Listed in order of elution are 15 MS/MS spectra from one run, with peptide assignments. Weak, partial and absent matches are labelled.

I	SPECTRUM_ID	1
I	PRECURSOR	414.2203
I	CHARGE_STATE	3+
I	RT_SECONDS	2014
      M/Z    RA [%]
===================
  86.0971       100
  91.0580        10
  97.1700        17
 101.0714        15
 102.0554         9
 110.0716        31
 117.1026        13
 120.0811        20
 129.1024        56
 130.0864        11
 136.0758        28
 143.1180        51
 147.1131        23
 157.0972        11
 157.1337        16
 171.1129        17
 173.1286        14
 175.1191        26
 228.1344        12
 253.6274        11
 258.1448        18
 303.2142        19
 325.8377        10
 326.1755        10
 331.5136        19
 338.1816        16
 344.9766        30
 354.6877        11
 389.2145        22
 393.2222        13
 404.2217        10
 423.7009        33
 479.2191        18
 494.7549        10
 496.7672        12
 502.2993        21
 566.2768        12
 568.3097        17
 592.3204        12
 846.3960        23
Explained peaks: immonium L/I = 86.0971, y1-H2O = 129.1024, immonium H = 110.0716, y1 = 147.1131, y3 = 389.2145, y4 = 502.2993, y2-NH3 = 258.1448, a2 = 157.1337, immonium Q = 101.0714, b4 = 393.2222, b6 = 592.3204, y1-NH3 = 130.0864
Call: ALHAQAM(ox)INQK - 0.99
Mass error: -0.3 ppm; From protein: Combover, isoform A (cmb, Q9VU76)

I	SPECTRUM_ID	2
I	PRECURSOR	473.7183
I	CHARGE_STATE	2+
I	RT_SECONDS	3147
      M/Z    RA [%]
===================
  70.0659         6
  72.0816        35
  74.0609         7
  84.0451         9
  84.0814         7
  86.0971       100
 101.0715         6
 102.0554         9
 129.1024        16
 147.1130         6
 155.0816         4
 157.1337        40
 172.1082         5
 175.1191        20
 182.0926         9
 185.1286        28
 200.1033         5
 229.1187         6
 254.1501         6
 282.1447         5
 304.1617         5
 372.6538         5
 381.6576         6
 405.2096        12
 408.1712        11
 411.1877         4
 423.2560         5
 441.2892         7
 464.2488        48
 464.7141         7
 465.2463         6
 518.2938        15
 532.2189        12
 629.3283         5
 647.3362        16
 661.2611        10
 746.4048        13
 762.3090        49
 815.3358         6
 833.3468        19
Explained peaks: immonium L/I = 86.0971, y5 = 762.3090, a2 = 157.1337, b2 = 185.1286, y1 = 175.1191, y6 = 833.3468, y3 = 532.2189, y6-H2O²⁺ = 408.1712, y4 = 661.2611, immonium E-H2O = 84.0451, immonium E = 102.0554, precursor-H2O²⁺ = 464.7141, immonium T = 74.0609, y6-H2O = 815.3358, y5²⁺ = 381.6576, y5-H2O²⁺ = 372.6538, y2 = 304.1617
Call: LATEC(nem)ER - 0.99
Mass error: -0.6 ppm; From protein: Kinesin heavy chain (Khc, P17210)

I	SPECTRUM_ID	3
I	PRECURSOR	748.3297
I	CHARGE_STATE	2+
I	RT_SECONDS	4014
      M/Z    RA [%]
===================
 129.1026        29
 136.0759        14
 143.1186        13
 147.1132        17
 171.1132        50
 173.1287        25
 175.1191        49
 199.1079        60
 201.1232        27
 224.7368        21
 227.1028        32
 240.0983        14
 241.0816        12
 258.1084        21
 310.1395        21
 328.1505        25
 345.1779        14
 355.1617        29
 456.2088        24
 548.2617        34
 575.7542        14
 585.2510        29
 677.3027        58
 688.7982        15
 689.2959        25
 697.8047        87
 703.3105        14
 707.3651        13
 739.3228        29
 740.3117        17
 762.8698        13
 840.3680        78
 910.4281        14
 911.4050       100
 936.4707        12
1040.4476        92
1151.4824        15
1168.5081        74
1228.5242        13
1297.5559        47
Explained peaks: y7 = 911.4050, y8 = 1040.4476, y11²⁺ = 697.8047, y6 = 840.3680, y9 = 1168.5081, b2 = 199.1079, y5 = 677.3027, a2 = 171.1132, y1 = 175.1191, y10 = 1297.5559, y4 = 548.2617, internal-PE = 227.1028, b5 = 585.2510, internal-PEQ = 355.1617, precursor-H2O²⁺ = 739.3228, b3 = 328.1505, y11-NH3²⁺ = 689.2959, b4 = 456.2088, internal-EQ = 258.1084, b3-H2O = 310.1395, y11-H2O²⁺ = 688.7982, y9-NH3 = 1151.4824, internal-EQ-H2O = 240.0983, y9-H2O²⁺ = 575.7542, immonium Y = 136.0759
Call: TPEQEAYENQMR - 0.99
Mass error: +2.6 ppm; From protein: glycogenin glucosyltransferase (Gyg, A0A0B4LFW5)

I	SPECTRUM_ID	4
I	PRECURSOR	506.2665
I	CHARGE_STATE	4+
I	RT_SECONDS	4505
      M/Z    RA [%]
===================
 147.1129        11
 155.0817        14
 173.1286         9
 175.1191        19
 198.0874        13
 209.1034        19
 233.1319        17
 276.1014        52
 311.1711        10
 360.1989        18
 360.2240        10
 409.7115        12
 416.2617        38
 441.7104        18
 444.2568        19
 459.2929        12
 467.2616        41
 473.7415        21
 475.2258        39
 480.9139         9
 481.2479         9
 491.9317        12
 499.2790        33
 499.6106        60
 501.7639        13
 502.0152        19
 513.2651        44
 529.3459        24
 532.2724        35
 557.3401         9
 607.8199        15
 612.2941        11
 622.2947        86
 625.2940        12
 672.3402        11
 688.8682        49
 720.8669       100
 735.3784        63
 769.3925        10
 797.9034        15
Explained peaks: y13²⁺ = 720.8669, y13-CH4SO²⁺ = 688.8682, y14³⁺ = 513.2651, b5-H2O = 467.2616, y15³⁺ = 532.2724, precursor-NH3⁴⁺ = 502.0152, y15²⁺ = 797.9034, y11²⁺ = 607.8199, precursor-H2O⁴⁺ = 501.7639, b2-H2O = 198.0874, y5 = 459.2929, y1 = 147.1129, y12²⁺ = 672.3402, y14²⁺ = 769.3925, y4 = 360.2240, b3-H2O = 311.1711, y13³⁺ = 480.9139, y13³⁺ 13C = 481.2479
Call: QSLVGPPESM(ox)REHVVAAAK - 0.90
Mass error: +0.2 ppm; From protein: Eukaryotic translation initiation factor 3 subunit C (eIF3c, A1ZAX1)

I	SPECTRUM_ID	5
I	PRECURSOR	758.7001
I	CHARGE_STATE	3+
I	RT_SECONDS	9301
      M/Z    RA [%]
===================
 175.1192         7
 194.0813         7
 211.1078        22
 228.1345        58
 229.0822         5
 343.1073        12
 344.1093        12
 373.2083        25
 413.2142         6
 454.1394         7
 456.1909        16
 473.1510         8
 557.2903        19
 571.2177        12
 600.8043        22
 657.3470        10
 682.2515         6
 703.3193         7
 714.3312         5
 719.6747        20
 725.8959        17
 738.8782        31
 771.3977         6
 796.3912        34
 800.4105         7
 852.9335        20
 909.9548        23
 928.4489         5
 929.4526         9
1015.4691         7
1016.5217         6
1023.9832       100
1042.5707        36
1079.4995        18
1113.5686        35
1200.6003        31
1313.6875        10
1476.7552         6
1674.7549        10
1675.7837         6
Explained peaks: y16²⁺ = 1023.9832, b2 = 228.1345, y9 = 1113.5686, y13²⁺ = 796.3912, y12²⁺ = 738.8782, y10 = 1200.6003, y3 = 373.2083, y15²⁺ = 909.9548, b2-NH3 = 211.1078, y10²⁺ = 600.8043, y14²⁺ = 852.9335, y9²⁺ = 557.2903, y17-NH3²⁺ = 1079.4995, b3 = 456.1909, internal-C(nem)N = 343.1073, internal-C(nem)NLD = 571.2177, y11²⁺ = 657.3470, y11 = 1313.6875, y16-NH3²⁺ = 1015.4691, y12 = 1476.7552, y8 = 1016.5217
Call: VQC(nem)NLDYISPPRENFPEK - 0.99
Mass error: -0.1 ppm; From protein: Staphylococcal nuclease domain-containing protein 1 (Tudor-SN, Q9W0S7)

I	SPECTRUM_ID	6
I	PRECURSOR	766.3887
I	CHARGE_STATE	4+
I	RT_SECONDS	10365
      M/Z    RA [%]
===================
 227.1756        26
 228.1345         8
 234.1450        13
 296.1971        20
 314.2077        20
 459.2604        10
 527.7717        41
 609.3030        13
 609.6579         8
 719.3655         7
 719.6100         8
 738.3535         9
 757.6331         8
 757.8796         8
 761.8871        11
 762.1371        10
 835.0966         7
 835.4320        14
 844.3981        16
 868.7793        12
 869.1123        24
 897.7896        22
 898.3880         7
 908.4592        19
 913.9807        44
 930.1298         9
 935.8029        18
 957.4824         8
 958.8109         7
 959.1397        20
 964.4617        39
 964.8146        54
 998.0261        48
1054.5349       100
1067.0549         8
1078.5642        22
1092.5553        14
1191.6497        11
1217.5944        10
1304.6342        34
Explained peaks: y26³⁺ = 964.8146, y18²⁺ = 998.0261, y16²⁺ = 913.9807, y8 = 964.4617, y23³⁺ 13C = 869.1123, y24³⁺ = 897.7896, y25³⁺ = 935.8029, y22³⁺ 13C = 835.4320, y9 = 1092.5553, y2 = 234.1450, y23³⁺ = 868.7793, precursor-H2O⁴⁺ = 761.8871, precursor-NH3⁴⁺ = 762.1371, y16³⁺ = 609.6579, y22³⁺ = 835.0966
Call: GLSNSTEELHPAPPQIDAIKPFDELESK - 0.90
Mass error: +0.4 ppm; From protein: Protein slender lobes (sle, Q8INM3)
Probably mixed in: LLSYPLC(nem)AEAAVR (2+, m/z 765.90): b2 = 227.1756, b3 = 314.2077, y7 = 844.3981, y8 = 957.4824, y9 = 1054.5349, y10 = 1217.5944, y11 = 1304.6342

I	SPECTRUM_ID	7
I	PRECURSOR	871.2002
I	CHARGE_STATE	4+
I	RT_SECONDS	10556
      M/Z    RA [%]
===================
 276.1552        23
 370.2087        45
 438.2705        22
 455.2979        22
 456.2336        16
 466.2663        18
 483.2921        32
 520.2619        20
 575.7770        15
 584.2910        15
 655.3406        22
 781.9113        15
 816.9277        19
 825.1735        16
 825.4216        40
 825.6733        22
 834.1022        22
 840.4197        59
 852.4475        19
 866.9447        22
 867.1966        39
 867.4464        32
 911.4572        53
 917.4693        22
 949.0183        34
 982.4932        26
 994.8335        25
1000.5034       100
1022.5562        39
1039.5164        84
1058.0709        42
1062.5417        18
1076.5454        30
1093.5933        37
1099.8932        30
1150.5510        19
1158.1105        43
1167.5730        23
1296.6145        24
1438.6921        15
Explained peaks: y27³⁺ = 1000.5034, y10 = 1039.5164, y7 = 840.4197, y8 = 911.4572, b4 = 370.2087, b21²⁺ = 1158.1105, b19²⁺ = 1058.0709, y30⁴⁺ 13C = 825.4216, precursor-NH3⁴⁺ 13C = 867.1966, b18²⁺ = 1022.5562, b20²⁺ = 1093.5933, b17²⁺ = 949.0183, precursor-NH3⁴⁺ 13C2 = 867.4464, b5 = 483.2921, y30³⁺ = 1099.8932, y9 = 982.4932, y12 = 1296.6145, y2 = 276.1552, y11 = 1167.5730, b23³⁺ = 834.1022, a5 = 455.2979, y5 = 655.3406, internal-NLPL = 438.2705, precursor-NH3⁴⁺ = 866.9447, y30⁴⁺ 13C2 = 825.6733, y10²⁺ = 520.2619, y11-NH3 = 1150.5510, b5-NH3 = 466.2663, y30⁴⁺ = 825.1735, y8²⁺ = 456.2336, y11²⁺ = 584.2910, y11-NH3²⁺ = 575.7770, y14 = 1438.6921
Call: LAANLPLNSERHPLQELFAAEQGAAGQHLEEK - 0.90
Mass error: -0.9 ppm; From protein: Coatomer subunit beta' (beta'COP, O62621)

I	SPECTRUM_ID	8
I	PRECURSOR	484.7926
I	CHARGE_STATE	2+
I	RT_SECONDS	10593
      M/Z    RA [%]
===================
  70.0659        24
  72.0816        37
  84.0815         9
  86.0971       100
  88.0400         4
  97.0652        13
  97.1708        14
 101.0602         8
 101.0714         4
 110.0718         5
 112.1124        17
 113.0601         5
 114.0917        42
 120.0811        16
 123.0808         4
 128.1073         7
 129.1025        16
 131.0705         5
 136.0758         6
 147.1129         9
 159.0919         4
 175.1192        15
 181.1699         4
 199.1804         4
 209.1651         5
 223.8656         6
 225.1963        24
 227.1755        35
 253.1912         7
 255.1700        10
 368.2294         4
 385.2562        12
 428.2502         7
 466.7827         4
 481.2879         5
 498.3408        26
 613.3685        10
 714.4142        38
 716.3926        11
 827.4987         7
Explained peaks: immonium L/I = 86.0971, b2 = 227.1755, y4 = 498.3408, immonium P = 70.0659, y1 = 175.1192, y5 = 613.3685, y7²⁺ = 428.2502, b2-H2O = 209.1651, a2 = 199.1804, immonium D = 88.0400
Call: LLEDPILR - 0.70; else IIEDPLLR - 0.25

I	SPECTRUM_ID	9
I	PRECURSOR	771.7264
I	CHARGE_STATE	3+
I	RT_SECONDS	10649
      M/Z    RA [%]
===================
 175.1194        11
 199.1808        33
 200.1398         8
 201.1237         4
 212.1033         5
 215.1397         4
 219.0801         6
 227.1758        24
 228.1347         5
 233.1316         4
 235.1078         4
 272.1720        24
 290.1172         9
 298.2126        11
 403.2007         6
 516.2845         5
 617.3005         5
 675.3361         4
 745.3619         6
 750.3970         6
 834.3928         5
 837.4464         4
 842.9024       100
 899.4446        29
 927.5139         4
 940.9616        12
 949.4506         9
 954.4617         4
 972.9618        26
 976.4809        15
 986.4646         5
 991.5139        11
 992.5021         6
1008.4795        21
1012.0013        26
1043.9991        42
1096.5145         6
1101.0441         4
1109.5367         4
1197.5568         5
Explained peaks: y13²⁺ = 842.9024, y17²⁺ = 1043.9991, a2 = 199.1808, y14²⁺ = 899.4446, y15²⁺ = 972.9618, y17-CH4SO²⁺ = 1012.0013, b2 = 227.1758, y16²⁺ = 1008.4795, y16-CH4SO²⁺ = 976.4809, y15-CH4SO²⁺ = 940.9616, y1 = 175.1194, b3 = 298.2126, internal-AAM(ox) = 290.1172, internal-LAAM(ox) = 403.2007, precursor-CH4SO³⁺ = 750.3970, internal-AM(ox) = 219.0801, b5 = 516.2845, y13-NH3²⁺ = 834.3928, internal-LS = 201.1237
Call: LLAAM(ox)LPC(nem)EAQLSLEERER - 0.90
Mass error: +3.0 ppm; From protein: 5'-3' exoribonuclease 1 (pcm, Q9XZU2)

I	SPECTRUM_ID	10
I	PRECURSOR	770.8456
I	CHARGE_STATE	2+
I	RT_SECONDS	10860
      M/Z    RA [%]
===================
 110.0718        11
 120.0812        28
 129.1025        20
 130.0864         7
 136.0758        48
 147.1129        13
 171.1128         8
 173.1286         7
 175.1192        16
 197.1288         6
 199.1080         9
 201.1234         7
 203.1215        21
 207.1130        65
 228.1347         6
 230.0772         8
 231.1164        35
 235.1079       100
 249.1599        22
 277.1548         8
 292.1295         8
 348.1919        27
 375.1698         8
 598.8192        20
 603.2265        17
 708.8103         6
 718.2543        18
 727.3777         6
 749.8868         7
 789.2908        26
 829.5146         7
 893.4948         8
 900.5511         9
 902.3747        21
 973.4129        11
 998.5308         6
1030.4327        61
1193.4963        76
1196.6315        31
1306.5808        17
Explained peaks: b2 = 235.1079, y9 = 1193.4963, a2 = 207.1130, y8 = 1030.4327, immonium Y = 136.0758, b3 = 348.1919, y5 = 789.2908, internal-YI-CO = 249.1599, y6 = 902.3747, y1-H2O = 129.1025, y4 = 718.2543, y10 = 1306.5808, y3 = 603.2265, y1 = 147.1129, y7 = 973.4129, y2 = 375.1698, internal-YGA = 292.1295, internal-YI = 277.1548, y1-NH3 = 130.0864
Call: AYIYGALADC(nem)C(nem)K - 0.99
Mass error: +1.9 ppm

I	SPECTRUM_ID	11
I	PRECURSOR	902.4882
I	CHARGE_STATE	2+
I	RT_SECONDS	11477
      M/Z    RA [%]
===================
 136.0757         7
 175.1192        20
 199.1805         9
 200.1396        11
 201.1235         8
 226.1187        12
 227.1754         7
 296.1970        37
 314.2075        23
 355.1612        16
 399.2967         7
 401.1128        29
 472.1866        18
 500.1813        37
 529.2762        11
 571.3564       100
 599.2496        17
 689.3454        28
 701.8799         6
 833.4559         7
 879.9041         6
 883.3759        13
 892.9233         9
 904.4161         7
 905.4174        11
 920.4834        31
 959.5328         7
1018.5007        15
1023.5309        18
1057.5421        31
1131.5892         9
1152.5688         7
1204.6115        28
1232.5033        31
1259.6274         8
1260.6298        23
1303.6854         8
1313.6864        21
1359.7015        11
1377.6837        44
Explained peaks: y12 = 1377.6837, b3-H2O = 296.1970, y12²⁺ = 689.3454, b3 = 314.2075, y12-CH4SO = 1313.6864, y1 = 175.1192, y9 = 1023.5309, internal-PQE = 355.1612, b2 = 201.1235, y9-CH4SO = 959.5328, y10 = 1152.5688
Call: ISIIPQEPVLFSGTM(ox)R - 0.90
Mass error: +1.0 ppm
Probably mixed in: C(nem)GDVVFHSFDPVTVR (2+, m/z 901.93): b3 = 401.1128, b4 = 500.1813, y5 = 571.3564, b5 = 599.2496, y7 = 833.4559, b7 = 883.3759, y8 = 920.4834, y9 = 1057.5421, y10 = 1204.6115, b10 = 1232.5033, y11 = 1303.6854

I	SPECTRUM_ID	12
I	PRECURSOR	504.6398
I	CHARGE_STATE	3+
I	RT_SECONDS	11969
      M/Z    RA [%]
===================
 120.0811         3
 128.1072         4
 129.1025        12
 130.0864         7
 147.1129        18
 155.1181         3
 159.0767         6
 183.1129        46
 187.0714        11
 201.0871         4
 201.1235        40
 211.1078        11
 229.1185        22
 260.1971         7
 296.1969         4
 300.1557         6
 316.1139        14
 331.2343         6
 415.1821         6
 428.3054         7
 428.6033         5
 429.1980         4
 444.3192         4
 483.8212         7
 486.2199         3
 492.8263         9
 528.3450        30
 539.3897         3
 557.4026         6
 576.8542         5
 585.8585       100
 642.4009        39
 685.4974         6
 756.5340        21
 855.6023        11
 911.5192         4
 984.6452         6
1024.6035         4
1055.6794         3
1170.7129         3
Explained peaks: y11²⁺ = 585.8585, a2 = 201.1235, y12²⁺ = 642.4009, y10²⁺ = 528.3450, b2 = 229.1185, y7 = 756.5340, y1 = 147.1129, internal-DAE = 316.1139, y1-H2O = 129.1025, b2-H2O = 211.1078, internal-DA = 187.0714, y8 = 855.6023, y9²⁺ = 492.8263, y8²⁺ = 428.3054, y2 = 260.1971, y9-H2O²⁺ = 483.8212, y1-NH3 = 130.0864, y5 = 557.4026, internal-DA-CO = 159.0767, internal-DAEV = 415.1821, y9 = 984.6452, y6 = 685.4974, internal-IDA = 300.1557, y3 = 331.2343, y12³⁺ = 428.6033, y11-H2O²⁺ = 576.8542, internal-AE = 201.0871, y4 = 444.3192, internal-IDAE = 429.1980, y10 = 1055.6794, y11 = 1170.7129
Call: EVIDAEVAKLLALK - 0.99
Mass error: +0.3 ppm

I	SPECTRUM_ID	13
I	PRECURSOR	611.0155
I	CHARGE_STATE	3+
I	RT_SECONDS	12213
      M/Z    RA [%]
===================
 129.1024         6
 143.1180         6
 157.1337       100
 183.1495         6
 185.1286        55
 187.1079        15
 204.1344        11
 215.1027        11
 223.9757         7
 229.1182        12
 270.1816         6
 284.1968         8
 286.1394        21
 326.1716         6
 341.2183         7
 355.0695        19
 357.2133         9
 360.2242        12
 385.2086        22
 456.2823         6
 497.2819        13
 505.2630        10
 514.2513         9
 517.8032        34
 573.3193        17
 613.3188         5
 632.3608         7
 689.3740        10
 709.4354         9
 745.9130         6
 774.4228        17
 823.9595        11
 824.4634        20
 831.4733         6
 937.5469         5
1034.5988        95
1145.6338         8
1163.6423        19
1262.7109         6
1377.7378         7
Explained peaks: a2 = 157.1337, y10 = 1034.5988, b2 = 185.1286, y10²⁺ = 517.8032, internal-VGLD = 385.2086, internal-GLD = 286.1394, y8 = 824.4634, y11 = 1163.6423, y11-H2O²⁺ = 573.3193, y15²⁺ = 774.4228, y2-NH3 = 187.1079, y5 = 497.2819, y4 = 360.2242, internal-LD = 229.1182, internal-DV = 215.1027, y2 = 204.1344, y16²⁺ = 823.9595, y13²⁺ = 689.3740, y7 = 709.4354, b3 = 284.1968, y11-H2O = 1145.6338, y13 = 1377.7378, b4 = 341.2183, internal-IVG = 270.1816, y12 = 1262.7109, internal-VEP = 326.1716, y1-H2O = 129.1024, y14²⁺ = 745.9130, y9 = 937.5469
Call: AIVGLDVEPLDVLHGVGK - 0.99
Mass error: -0.2 ppm

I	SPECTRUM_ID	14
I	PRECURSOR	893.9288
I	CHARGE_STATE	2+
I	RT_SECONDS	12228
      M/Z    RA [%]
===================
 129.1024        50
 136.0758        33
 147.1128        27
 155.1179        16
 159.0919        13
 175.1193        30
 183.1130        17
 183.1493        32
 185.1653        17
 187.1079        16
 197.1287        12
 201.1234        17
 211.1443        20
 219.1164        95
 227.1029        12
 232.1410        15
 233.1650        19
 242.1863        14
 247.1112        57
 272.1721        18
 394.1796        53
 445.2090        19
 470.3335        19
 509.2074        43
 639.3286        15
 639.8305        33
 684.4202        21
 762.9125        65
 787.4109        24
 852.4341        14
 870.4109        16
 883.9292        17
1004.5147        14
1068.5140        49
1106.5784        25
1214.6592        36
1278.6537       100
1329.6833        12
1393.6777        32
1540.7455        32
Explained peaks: y11 = 1278.6537, a2 = 219.1164, b2 = 247.1112, b3 = 394.1796, y9 = 1068.5140, b4 = 509.2074, y11-CH4SO = 1214.6592, y11²⁺ = 639.8305, internal-PI-CO = 183.1493, y13 = 1540.7455, y12 = 1393.6777, y1 = 175.1193, internal-PI = 211.1443, b4-CH4SO = 445.2090, internal-IS = 201.1234, b2-CH4SO = 183.1130, y2 = 232.1410, y5 = 639.3286, y9-CH4SO = 1004.5147, y7 = 852.4341, y12-CH4SO = 1329.6833
Call: M(ox)VFDPISENVFM(ox)LGR - 0.99
Mass error: +0.0 ppm; From protein: AT11715p (muskelin, Q8MR83)

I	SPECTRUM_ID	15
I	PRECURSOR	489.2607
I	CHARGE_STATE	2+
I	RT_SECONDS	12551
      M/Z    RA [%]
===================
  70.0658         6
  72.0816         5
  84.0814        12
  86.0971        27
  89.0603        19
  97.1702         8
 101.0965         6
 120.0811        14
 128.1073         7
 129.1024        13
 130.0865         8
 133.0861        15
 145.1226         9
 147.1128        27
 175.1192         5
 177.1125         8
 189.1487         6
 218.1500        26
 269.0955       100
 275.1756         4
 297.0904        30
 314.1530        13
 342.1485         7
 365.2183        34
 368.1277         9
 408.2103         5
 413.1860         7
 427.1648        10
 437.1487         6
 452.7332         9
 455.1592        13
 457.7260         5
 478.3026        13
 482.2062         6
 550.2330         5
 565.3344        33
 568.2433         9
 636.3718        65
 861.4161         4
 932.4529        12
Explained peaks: y6 = 636.3718, y3 = 365.2183, y5 = 565.3344, y1 = 147.1128, immonium L/I = 86.0971, y2 = 218.1500, immonium F = 120.0811, y1-H2O = 129.1024, y4 = 478.3026, a2 = 314.1530, immonium K-NH3 = 84.0814, y1-NH3 = 130.0865, b2 = 342.1485, b3 = 413.1860, b4-H2O = 482.2062
Call: C(nem)LASLFAK - 0.99
Mass error: +1.7 ppm; From protein: C11.1, isoform A (c11.1, Q9W350)

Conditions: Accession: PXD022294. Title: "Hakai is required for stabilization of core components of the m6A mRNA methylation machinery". Material from Drosophila melanogaster was analysed. The protease here was trypsin. Instrument: Q Exactive Plus, HCD.